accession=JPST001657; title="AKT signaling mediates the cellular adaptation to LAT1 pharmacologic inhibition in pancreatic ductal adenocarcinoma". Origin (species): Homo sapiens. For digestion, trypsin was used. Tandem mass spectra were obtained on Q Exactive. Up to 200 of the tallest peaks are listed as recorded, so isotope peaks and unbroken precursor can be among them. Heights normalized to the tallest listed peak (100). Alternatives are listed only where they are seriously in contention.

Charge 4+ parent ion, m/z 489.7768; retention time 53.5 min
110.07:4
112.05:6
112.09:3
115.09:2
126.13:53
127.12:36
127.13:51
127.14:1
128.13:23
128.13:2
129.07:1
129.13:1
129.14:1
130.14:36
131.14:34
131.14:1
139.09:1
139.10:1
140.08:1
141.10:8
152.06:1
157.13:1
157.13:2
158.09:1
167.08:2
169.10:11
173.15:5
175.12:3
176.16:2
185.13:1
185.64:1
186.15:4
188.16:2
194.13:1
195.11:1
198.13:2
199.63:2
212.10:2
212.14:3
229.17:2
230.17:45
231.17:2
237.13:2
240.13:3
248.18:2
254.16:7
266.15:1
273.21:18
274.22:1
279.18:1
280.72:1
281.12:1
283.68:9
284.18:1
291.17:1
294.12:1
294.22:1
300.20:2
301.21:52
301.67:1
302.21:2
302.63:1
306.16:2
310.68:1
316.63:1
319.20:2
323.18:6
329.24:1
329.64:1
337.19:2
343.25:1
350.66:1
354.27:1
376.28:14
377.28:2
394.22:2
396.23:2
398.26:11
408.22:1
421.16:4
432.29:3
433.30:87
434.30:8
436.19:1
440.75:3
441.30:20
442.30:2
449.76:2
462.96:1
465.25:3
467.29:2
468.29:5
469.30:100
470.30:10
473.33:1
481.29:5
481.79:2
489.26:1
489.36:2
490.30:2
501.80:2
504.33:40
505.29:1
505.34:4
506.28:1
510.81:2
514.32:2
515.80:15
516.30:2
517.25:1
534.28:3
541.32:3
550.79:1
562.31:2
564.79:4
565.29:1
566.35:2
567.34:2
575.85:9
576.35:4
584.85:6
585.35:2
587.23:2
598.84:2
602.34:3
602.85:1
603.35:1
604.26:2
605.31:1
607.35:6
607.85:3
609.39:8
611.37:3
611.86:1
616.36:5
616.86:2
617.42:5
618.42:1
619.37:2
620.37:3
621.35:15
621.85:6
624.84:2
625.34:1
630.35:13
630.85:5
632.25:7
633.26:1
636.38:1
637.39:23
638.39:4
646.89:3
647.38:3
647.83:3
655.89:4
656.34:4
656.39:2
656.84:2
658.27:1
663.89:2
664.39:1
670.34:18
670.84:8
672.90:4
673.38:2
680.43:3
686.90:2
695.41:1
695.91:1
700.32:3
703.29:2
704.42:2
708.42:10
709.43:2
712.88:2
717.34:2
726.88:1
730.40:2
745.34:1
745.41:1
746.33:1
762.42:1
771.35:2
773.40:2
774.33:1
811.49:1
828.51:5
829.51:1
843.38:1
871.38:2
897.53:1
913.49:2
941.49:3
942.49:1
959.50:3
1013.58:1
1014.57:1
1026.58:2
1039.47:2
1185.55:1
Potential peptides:
- (tmt)-APAPAAPRS(ph)PNLAGK(tmt) (0.99)
Chemical formula: C78[13C]8H145N22[15N]2O25P; Share of listed intensity explained: 77%; Bonds covered: 12 of 14; Taxon: Homo sapiens; Residues whose order the peaks leave open: P7-R8, P10-N11
Ion assignments: 112.09 -> R-NH3 immonium; 126.13 -> reporter ion; 127.12 -> reporter ion; 127.13 -> reporter ion; 127.14 -> reporter ion; 128.13 -> reporter ion; 128.13 -> reporter ion; 129.07 -> int(AG); 129.13 -> reporter ion; 129.14 -> reporter ion; 130.14 -> reporter ion; 131.14 -> reporter ion; 131.14 -> reporter ion; 141.10 -> int(PA-CO); 157.13 -> int(LA-CO); 169.10 -> int(PA); 185.13 -> int(LA); 212.10 -> int(PN); 230.17 -> tag ion; 231.17 -> tag ion M+1; 240.13 -> int(APA); 254.16 -> int(PR); 266.15 -> int(PAP); 273.21 -> a1; 274.22 -> a1 M+1; 301.21 -> b1; 302.21 -> b1 M+1; 337.19 -> int(PAPA); 376.28 -> y1; 377.28 -> y1 M+1; 396.23 -> int(AAPR); 398.26 -> b2; 408.22 -> int(PAPAA); 421.16 -> int(PRS(ph)); 433.30 -> y2; 434.30 -> y2 M+1; 441.30 -> a3; 442.30 -> a3 M+1; 469.30 -> b3; 470.30 -> b3 M+1; 481.29 -> b8++; 481.79 -> b8++ M+1; 504.33 -> y3; 505.34 -> y3 M+1; 515.80 -> b9-H3PO4++; 516.30 -> b9-H3PO4++ M+1; 564.79 -> b9++; 565.29 -> b9++ M+1; 566.35 -> b4; 575.85 -> y9-H3PO4++; 576.35 -> y9-H3PO4++ M+1; 609.39 -> a5; 611.37 -> y10-H3PO4++; 611.86 -> y10-H3PO4++ M+1; 617.42 -> y4; 618.42 -> y4 M+1; 621.35 -> b11-H3PO4++; 621.85 -> b11-H3PO4++ M+1; 624.84 -> y9++; 625.34 -> y9++ M+1; 632.25 -> int(PRS(ph)PN); 633.26 -> int(PRS(ph)PN) M+1; 637.39 -> b5; 638.39 -> b5 M+1; 646.89 -> y11-H3PO4++; 647.38 -> y11-H3PO4++ M+1; 670.34 -> b11++; 670.84 -> b11++ M+1; 680.43 -> a6; 695.41 -> y12-H3PO4++; 695.91 -> y12-H3PO4++ M+1; 708.42 -> b6; 709.43 -> b6 M+1; 726.88 -> b12++; 745.34 -> int(PRS(ph)PNL); 811.49 -> y6-NH3; 828.51 -> y6; 829.51 -> y6 M+1; 897.53 -> y7-H3PO4